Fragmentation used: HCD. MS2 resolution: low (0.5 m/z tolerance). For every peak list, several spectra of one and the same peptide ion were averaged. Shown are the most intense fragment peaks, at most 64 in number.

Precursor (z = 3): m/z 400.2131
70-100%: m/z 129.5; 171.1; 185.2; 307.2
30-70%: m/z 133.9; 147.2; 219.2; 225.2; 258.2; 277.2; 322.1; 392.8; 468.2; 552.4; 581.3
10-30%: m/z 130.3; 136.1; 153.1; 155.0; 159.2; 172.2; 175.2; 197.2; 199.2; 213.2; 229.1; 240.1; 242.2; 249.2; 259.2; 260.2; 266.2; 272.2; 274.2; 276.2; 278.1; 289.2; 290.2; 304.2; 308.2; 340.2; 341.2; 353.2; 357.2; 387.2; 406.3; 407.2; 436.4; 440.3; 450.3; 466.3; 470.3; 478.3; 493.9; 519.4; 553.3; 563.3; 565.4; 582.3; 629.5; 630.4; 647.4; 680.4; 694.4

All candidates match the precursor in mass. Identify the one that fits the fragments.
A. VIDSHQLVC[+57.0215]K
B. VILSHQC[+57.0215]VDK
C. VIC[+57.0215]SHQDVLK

A. Count the b and y ions that match: 14 for A, 3 for B and 6 for C.

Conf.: 99%
Ion assignments:
| m/z | ion |
|---|---|
| 307.2 | y2 |
| 185.2 | a2 |
| 147.2 | y1 |
| 392.8 | y6++ |
| 552.4 | b5 |
| 406.3 | y3 |
| 493.9 | y8++ |
| 436.4 | y7++ |
| 519.4 | y4 |
| 647.4 | y5 |
| 680.4 | b6 |
| 213.2 | b2 |